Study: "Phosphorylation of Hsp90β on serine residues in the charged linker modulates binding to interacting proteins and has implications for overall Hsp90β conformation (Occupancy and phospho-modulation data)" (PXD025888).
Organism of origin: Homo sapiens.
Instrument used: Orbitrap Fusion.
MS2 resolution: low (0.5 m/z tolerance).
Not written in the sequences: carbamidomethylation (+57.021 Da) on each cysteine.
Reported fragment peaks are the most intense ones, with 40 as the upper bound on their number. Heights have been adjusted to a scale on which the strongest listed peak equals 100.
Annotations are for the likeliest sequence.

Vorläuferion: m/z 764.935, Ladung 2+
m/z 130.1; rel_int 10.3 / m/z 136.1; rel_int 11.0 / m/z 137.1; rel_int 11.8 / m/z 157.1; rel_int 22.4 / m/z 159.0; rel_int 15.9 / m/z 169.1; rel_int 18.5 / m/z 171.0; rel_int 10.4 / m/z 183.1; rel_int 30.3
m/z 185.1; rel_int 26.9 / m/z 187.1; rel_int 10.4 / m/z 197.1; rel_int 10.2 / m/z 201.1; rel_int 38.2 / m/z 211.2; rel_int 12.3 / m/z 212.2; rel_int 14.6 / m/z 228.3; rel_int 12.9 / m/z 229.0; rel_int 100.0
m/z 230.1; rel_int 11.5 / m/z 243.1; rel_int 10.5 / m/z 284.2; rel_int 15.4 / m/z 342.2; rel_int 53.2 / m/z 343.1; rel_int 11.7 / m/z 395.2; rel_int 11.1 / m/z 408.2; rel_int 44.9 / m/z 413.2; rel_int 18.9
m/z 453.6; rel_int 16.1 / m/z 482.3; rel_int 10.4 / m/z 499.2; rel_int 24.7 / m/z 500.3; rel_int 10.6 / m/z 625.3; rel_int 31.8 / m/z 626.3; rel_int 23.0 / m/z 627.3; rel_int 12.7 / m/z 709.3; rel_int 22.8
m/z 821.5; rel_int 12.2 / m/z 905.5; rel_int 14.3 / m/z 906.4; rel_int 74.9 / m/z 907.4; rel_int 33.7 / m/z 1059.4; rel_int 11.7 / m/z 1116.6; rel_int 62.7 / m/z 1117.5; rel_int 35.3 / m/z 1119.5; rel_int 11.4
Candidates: no confident match